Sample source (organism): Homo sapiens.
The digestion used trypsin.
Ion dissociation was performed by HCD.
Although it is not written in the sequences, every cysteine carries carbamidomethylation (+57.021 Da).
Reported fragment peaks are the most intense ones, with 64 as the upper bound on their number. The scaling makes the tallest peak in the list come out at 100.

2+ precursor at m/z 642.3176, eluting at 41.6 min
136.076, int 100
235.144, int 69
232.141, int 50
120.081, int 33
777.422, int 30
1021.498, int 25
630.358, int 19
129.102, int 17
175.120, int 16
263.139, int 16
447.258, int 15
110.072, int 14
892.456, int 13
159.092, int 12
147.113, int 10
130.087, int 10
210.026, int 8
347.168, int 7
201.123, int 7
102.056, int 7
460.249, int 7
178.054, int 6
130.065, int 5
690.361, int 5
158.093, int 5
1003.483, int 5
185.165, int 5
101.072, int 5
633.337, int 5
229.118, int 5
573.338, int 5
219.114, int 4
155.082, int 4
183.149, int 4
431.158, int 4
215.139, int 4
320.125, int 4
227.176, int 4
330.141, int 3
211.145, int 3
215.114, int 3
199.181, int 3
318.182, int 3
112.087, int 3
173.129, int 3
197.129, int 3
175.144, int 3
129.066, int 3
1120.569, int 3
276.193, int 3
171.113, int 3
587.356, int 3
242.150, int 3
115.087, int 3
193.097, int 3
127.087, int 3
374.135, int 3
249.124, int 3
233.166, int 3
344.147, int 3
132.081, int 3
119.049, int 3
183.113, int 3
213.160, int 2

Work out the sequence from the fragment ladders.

Converting the precursor at m/z 642.3176 (2+) to neutral mass gives 1282.621 Da.

y-ion ladder, read starting at the C-terminus, from H2O plus a proton (19.018):
y1 175.120: +156.102 = R
y2 232.141: +57.021 = G
y3 347.168: +115.027 = D
y4 460.249: +113.081 = L/I
y5 573.338: +113.089 = L/I
y6 630.358: +57.020 = G
y7 777.422: +147.064 = F
y8 892.456: +115.034 = maybe D
y9 1021.498: +129.042 = E
y10 1120.569: +99.071 = V
What remains between the final y ion and the whole peptide (MH+)? 163.06 = Y

These steps get as far as YVE[115.034]FGLLDGR, leaving the gaps open. L stands for leucine or isoleucine, which have the same mass.

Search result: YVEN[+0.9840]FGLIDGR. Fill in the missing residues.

115.034 Da is N[+0.9840], whose residues add up to 115.027.
Its calculated mass is 1282.619 Da, and the precursor gives 1282.621.

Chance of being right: 99%
Fragment ions:
102.056 E immonium
112.087 R-NH3 immonium
120.081 F immonium
136.076 Y immonium
158.093 y1-NH3
171.113 int(GL)
175.120 y1
199.181 int(LI-CO)
201.123 int(VE-CO)
215.114 y2-NH3
227.176 int(LI)
229.118 int(VE)
232.141 y2
235.144 a2
263.139 b2
318.182 int(FGL)
320.125 int(N[+0.9840]FG)
330.141 y3-NH3
344.147 int(VEN[+0.9840])
347.168 y3
460.249 y4
573.338 y5
630.358 y6
777.422 y7
892.456 y8
1003.483 y9-H2O
1021.498 y9
1120.569 y10